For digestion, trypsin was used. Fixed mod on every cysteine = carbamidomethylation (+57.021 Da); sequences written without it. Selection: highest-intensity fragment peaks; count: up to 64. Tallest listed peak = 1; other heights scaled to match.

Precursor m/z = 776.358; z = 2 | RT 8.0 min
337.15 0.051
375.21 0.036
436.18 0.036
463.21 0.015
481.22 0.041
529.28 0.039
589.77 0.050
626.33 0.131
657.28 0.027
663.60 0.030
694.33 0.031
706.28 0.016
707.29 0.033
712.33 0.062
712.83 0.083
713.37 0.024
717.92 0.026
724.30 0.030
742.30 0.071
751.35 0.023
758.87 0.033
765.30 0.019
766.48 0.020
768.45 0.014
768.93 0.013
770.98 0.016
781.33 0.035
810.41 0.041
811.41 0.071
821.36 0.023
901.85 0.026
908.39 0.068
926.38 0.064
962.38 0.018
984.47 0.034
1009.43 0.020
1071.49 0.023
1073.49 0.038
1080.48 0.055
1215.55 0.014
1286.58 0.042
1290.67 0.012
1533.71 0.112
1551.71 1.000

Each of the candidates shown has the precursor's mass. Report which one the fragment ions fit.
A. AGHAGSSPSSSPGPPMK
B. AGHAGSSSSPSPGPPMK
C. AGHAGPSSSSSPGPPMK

B - AGHAGSSSSPSPGPPMK. Matched b and y fragment ions: 11 for A, 13 for B and 9 for C.

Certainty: confident, 99%
Explained peaks: 1551.71 (precursor+); 626.33 (y6+); 712.83 (y15++ M+1); 742.30 (b9+); 908.39 (b11-H2O+); 926.38 (b11+); 712.33 (y15++); 1080.48 (b13+); 337.15 (b4+); 1286.58 (y14+); 810.41 (y8+); 481.22 (b6+); 529.28 (y5+); 375.21 (y3+); 984.47 (y10+); 724.30 (b9-H2O+); 713.37 (y7+); 821.36 (b10-H2O+); 1071.49 (y11+); 463.21 (b6-H2O+); 1215.55 (y13+)